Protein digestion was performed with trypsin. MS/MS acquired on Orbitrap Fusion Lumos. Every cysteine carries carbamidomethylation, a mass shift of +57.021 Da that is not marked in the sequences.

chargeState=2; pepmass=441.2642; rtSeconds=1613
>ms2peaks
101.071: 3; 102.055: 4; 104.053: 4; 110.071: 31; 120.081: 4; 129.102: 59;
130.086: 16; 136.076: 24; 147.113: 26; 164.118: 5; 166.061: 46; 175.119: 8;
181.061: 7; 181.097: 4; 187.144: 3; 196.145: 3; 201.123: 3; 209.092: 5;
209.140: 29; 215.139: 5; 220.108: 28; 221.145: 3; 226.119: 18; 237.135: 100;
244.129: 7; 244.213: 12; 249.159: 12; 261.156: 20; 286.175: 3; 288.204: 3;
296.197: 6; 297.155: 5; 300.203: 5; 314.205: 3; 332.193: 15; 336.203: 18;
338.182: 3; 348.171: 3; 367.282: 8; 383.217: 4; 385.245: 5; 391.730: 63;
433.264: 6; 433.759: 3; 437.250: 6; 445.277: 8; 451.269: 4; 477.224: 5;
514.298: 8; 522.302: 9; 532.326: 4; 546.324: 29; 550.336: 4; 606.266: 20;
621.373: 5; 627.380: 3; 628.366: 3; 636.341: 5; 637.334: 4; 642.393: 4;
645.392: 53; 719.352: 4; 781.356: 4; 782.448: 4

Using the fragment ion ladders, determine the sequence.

The 2+ precursor ion, m/z 441.2642, has neutral mass 880.514 Da.

y series, reading in from the C-terminus, initial value water plus a proton (19.018):
y1 147.113: +128.095 = K
y2 261.156: +114.043 = N
y3 332.193: +71.037 = A
y4 445.277: +113.084 = L/I
y5 546.324: +101.047 = T
y6 645.392: +99.068 = V
y7 782.448: +137.056 = H
Beyond the last y ion, up to the whole peptide (MH+): 99.07 = V

Reading the b ions from the N-terminus, with a proton (1.007) as the start:
b2 237.135: +236.128 = a gap, perhaps H + V
b3 336.203: +99.068 = V
b4 437.250: +101.047 = T
b5 550.336: +113.086 = L/I
b6 621.373: +71.037 = A
From the last b ion to the whole peptide (MH+ - H2O): 242.14 = a gap, perhaps E + L/I, or K + N

Sequence matched: VHVTLANK (theoretical mass 880.513 Da). The steps do not tell L from I, so the letters chosen there are not shown by the ladders.

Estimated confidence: near certain, 99%
Labelled peaks: 147.113 y1, 261.156 y2, 332.193 y3, 445.277 y4, 546.324 y5, 645.392 y6, 782.448 y7, 391.730 y7++, 237.135 b2, 336.203 b3, 437.250 b4, 550.336 b5, 621.373 b6, 129.102 y1-H2O, 130.086 y1-NH3, 244.129 y2-NH3, 627.380 y6-H2O, 628.366 y6-NH3, 383.217 y7-NH3++, 532.326 b5-H2O, 209.140 a2, 187.144 int(TL-CO), 201.123 int(VT), 215.139 int(TL), 286.175 int(TLA), 296.197 int(VTL-H2O), 314.205 int(VTL), 338.182 int(HVT), 385.245 int(VTLA), 451.269 int(HVTL), 110.071 imm(H)